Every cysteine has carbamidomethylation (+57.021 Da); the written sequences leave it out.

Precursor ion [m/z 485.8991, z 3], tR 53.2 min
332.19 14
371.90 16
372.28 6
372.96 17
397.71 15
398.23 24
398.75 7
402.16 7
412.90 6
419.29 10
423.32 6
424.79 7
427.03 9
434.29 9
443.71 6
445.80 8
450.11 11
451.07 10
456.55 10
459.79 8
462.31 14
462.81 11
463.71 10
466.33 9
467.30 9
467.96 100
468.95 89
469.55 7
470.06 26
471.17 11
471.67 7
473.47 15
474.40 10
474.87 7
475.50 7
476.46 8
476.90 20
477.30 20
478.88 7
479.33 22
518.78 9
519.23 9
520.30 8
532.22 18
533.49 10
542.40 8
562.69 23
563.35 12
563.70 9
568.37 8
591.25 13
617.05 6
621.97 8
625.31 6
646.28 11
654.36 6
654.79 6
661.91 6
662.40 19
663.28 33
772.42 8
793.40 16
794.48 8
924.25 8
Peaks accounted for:
* 332.19 = y3 +GQK
* 419.29 = y4 +S
* 532.22 = y5 +I
* 663.28 = y6 +M
* 662.40 = b7
* 793.40 = b8 +M
* 924.25 = b9 +M
* 462.81 = b9++
* 519.23 = b10++ +I
* 562.69 = b11++ +S
* 402.16 = y4-NH3
* 591.25 = b6 or b12++
* 646.28 = y6-NH3 or b13-H2O++
Peptide: MGPTFGAMMISGQK
Confidence: highly likely
Modified residues: none
Formula: C62H102N16O18S3
Theoretical neutral mass: 1454.6720 Da
Precursor mass error: +2.4 ppm
Cleavages seen: 5 of 13
Measured neutral mass: 1454.675 Da

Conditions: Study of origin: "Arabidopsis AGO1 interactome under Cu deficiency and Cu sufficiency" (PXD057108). The sample comes from Arabidopsis thaliana. The sample: strain: Col-0; material: seedlings; time: 12 days growth; extract: Strep-Tactin affinity purification of TST-AGO1 complexes. Proteins were cut into peptides with trypsin. Measured on Orbitrap Fusion (CID). Fragments were measured at unit resolution, so match them within 0.5 m/z.